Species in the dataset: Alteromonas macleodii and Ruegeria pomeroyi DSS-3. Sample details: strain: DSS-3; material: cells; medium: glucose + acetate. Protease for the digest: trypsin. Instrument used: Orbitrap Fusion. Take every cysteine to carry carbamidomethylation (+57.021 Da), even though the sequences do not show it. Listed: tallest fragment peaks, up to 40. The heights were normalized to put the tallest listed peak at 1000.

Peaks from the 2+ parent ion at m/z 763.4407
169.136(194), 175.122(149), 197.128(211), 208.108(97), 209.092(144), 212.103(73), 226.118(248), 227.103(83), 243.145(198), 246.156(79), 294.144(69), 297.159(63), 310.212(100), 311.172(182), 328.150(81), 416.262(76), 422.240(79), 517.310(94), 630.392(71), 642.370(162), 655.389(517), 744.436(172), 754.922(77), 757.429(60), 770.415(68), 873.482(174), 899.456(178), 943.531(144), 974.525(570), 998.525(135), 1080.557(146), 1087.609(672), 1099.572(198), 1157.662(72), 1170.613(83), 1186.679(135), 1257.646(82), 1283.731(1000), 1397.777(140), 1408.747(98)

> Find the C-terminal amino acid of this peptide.
Arginine, i.e. R.

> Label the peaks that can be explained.
y(1) +R (175.122); y(2) +A (246.156); y(4) +GL (416.262); y(5) +T (517.310); y(6) +L (630.392); y(7) +N (744.436); y(8) +E (873.482); y(9) +T (974.525); y(10) +L (1087.609); y(11) +V (1186.679); y(12) +P (1283.731); y(12)²⁺ (642.370); y(13) +N (1397.777); b(2) +KN (243.145); b(2)-NH3 (226.118); b(4)-NH3 (422.240); precursor-NH3²⁺ (754.922); internal PV (197.128); internal NP (212.103); internal PVL (310.212); internal NPV (311.172)

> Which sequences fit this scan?
KNPVLTENLTGLAR
Confidence: almost certain, 99%

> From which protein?
Adenylosuccinate lyase (purB, Q5LR27, Ruegeria pomeroyi), residues 272 to 285.

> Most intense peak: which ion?
At m/z 1283.731 the ion is y(12), which denotes the last 12 residues (PVLTENLTGLAR), charge 1+.

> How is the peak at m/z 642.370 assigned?
Ion: y(12)²⁺. m/z: 642.370. Corresponds to the last 12 residues (PVLTENLTGLAR), charge 2+.

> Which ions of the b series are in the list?
b2.